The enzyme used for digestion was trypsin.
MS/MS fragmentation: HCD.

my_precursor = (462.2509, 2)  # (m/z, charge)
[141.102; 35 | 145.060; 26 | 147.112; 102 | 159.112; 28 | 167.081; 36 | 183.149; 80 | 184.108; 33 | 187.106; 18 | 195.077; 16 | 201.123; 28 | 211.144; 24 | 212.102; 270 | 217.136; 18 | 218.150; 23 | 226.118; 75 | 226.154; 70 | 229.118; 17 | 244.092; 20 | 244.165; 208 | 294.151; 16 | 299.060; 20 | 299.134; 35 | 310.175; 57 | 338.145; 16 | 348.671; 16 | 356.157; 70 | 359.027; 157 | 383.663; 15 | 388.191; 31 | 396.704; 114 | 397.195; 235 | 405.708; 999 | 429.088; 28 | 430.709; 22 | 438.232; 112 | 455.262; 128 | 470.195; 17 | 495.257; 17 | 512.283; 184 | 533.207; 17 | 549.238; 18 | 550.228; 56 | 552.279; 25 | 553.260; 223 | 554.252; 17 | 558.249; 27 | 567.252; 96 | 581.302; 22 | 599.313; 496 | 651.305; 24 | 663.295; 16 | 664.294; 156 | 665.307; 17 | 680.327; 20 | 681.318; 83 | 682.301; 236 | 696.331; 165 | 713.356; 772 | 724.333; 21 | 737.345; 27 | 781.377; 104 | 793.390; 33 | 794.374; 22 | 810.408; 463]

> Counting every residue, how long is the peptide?
Residue count: 9.

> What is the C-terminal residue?
K, that is, lysine.

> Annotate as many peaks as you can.
| m/z | ion |
|---|---|
| 147.112 | y1 |
| 244.165 | y2 |
| 455.262 | y4 |
| 512.283 | y5 |
| 599.313 | y6 |
| 713.356 | y7 |
| 810.408 | y8 |
| 405.708 | y8^2 |
| 211.144 | b2 |
| 226.154 | y2-H2O |
| 438.232 | y4-NH3 |
| 495.257 | y5-NH3 |
| 581.302 | y6-H2O |
| 696.331 | y7-NH3 |
| 348.671 | y7-NH3^2 |
| 396.704 | y8-H2O^2 |
| 397.195 | y8-NH3^2 |
| 183.149 | a2 |
| 145.060 | internal SG |
| 184.108 | internal PN-CO |
| 212.102 | internal PN |
| 299.134 | internal PNS |
| 356.157 | internal PNSG |
| 567.252 | internal PNSGPN |

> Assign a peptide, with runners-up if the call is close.
IPNSGPNPK
Est. probability: 0.99

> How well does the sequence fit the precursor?
Against the calculated m/z of 462.2509, the error is 0.0 ppm.